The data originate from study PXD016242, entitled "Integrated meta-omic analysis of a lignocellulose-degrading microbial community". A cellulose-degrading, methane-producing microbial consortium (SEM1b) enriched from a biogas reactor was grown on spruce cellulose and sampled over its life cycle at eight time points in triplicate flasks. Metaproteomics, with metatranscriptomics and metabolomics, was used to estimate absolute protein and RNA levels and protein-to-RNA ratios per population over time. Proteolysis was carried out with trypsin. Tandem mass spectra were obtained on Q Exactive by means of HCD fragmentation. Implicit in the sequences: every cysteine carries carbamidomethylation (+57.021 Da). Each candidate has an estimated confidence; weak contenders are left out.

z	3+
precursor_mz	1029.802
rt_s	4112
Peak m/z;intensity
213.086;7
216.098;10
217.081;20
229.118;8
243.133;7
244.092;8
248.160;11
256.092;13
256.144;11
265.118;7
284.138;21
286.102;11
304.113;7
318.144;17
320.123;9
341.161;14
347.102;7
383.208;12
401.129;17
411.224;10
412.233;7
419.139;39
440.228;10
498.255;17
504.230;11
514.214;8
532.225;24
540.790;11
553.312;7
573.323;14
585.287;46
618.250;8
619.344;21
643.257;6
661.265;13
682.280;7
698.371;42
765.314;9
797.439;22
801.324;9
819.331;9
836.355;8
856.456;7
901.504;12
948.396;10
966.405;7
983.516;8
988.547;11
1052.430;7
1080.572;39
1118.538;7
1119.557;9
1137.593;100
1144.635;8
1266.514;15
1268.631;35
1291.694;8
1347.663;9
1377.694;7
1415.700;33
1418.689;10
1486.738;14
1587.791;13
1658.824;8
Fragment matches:
y2	248.160
y3	411.224
y4	498.255
y5	585.287
y6	698.371
y7	797.439
y8	983.516
y9	1080.572
y9++	540.790
y10	1137.593
y11	1268.631
y12	1415.700
y13	1486.738
y14	1587.791
y15	1658.824
b2	217.081
b3	304.113
b4	419.139
b5	532.225
b6	661.265
b8	819.331
b9	966.405
b13	1266.514
y5-H2O++	284.138
b3-H2O	286.102
b4-H2O	401.129
b5-H2O	514.214
b6-H2O	643.257
b8-H2O	801.324
b9-H2O	948.396
a5	504.230
int(DI)	229.118
int(IE)	243.133
int(DGA)	244.092
int(YT)	265.118
int(FGD)	320.123
int(GPW)	341.161
int(PWV)	383.208
int(GPWV)	440.228
Peptide matches:
* N[+0.9840]TSDIESAFGDGAYATAFMGPWVISSYTK [98%]
Modified residues: deamidation on N1
Bond coverage: 22 of 28
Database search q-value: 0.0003
From protein: Extracellular solute-binding protein family 1 (Cthe_1020, A3DE73)
Taxon: Acetivibrio thermocellus
Observed mass: 3086.384 Da